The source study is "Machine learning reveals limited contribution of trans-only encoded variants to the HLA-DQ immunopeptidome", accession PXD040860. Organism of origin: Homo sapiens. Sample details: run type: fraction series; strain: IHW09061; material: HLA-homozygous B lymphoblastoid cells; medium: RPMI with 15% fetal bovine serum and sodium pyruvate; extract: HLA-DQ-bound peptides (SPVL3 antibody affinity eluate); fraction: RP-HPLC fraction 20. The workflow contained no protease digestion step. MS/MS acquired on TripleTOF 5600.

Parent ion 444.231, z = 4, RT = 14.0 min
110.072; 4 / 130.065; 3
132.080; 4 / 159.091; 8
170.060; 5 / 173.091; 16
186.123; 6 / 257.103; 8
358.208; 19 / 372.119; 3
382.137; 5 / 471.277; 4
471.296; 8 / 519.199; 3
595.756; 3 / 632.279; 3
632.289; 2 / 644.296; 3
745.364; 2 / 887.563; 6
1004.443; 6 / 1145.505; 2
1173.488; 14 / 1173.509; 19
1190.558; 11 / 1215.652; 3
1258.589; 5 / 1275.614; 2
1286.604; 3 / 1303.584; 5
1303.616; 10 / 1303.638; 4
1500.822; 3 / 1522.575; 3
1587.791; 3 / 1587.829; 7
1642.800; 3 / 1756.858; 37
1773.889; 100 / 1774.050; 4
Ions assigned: 173.091 is y2 | 358.208 is y4 | 471.296 is y5 | 1215.652 is y11 | 1500.822 is y14 | 1587.829 is y15 | 1190.558 is b10 | 595.756 is b10^2 | 1303.616 is b11 | 1275.614 is a11 | 1773.889 is p | 382.137 is int(HED) | 519.199 is int(HHED) | 110.072 is Imm-H | 159.091 is Imm-W
ID: WSDAVLHHEDLIGKPG
Assignment confidence: fairly high
Also possible: n/a
Modified residues: none
Formula: C80H120N22O24
Bonds covered: 7 of 15
Protein: Protein-tyrosine sulfotransferase 2 (TPST2, O60704)
Location: 260-275
Organism: Homo sapiens
Observed mass: 1772.895 Da
Order not fixed by the main ion series: D3-V5, L6-D10, G13-K14, P15-G16